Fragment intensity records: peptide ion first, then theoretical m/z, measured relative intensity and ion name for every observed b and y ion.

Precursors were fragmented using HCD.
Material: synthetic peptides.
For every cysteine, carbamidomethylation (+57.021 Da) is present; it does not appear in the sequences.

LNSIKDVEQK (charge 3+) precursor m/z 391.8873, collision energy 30
[138.089,1] "y2++"; [147.113,44] "y1"; [228.134,1] "b2"
[252.145,2] "y4++"; [275.171,43] "y2"; [278.676,3] "b5++"
[336.190,2] "b6++"; [373.706,16] "y6++"; [404.214,39] "y3"
[430.248,8] "y7++"; [450.245,4] "b8++"; [473.764,22] "y8++"
[503.282,44] "y4"; [556.345,2] "b5"; [618.309,100] "y5"
[671.372,5] "b6"; [746.404,16] "y6"; [859.488,4] "y7"
[946.520,3] "y8"

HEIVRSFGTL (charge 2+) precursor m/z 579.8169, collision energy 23
[132.102,4] "y1"; [233.150,6] "y2"; [267.109,92] "b2"
[380.193,19] "b3"; [435.235,10] "b7++"; [463.746,7] "b8++"
[479.261,7] "b4"; [514.270,46] "b9++"; [524.271,2] "y5"
[635.362,4] "b5"; [680.373,12] "y6"; [722.394,3] "b6"
[779.441,31] "y7"; [869.463,3] "b7"; [892.525,100] "y8"
[926.484,4] "b8"; [1021.568,63] "y9"; [1027.532,3] "b9"

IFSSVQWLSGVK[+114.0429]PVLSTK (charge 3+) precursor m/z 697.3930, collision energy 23
[248.160,2] "y2"; [261.160,48] "b2"; [335.193,5] "y3"
[348.192,6] "b3"; [435.224,1] "b4"; [443.771,4] "y7++"
[448.277,2] "y4"; [521.816,4] "y9++"; [534.292,2] "b5"
[565.332,9] "y10++"; [621.874,3] "y11++"; [644.398,17] "y6"
[662.351,2] "b6"; [714.914,7] "y12++"; [723.891,2] "b12++"
[778.943,10] "y13++"; [828.478,7] "y14++"; [848.430,2] "b7"
[871.994,11] "y15++"; [886.536,7] "y7"; [915.510,100] "y16++"
[961.514,2] "b8"; [985.604,1] "y8"; [989.044,20] "y17++"
[1042.625,5] "y9"; [1129.658,8] "y10"; [1242.742,3] "y11"
[1428.821,1] "y12"

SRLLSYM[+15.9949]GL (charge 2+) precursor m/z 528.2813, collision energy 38
[132.102,39] "y1"; [189.123,41] "y2"; [244.140,14] "b2"
[279.174,2] "b5++"; [336.159,12] "y3"; [357.224,11] "b3"
[470.309,29] "b4"; [557.341,52] "b5"; [720.404,100] "b6"
[867.439,14] "b7"; [924.461,11] "b8"

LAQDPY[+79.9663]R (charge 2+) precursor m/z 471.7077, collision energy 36
[175.119,10] "y1"; [185.128,8] "b2"; [418.149,4] "y2"
[515.201,100] "y3"; [630.228,15] "y4"; [758.287,2] "y5"
[829.324,9] "y6"

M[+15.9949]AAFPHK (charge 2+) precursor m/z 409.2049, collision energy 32
[147.113,69] "y1"; [219.080,34] "b2"; [284.172,27] "y2"
[290.117,28] "b3"; [381.224,100] "y3"; [528.293,25] "y4"
[534.238,46] "b5"; [599.330,47] "y5"; [670.367,13] "y6"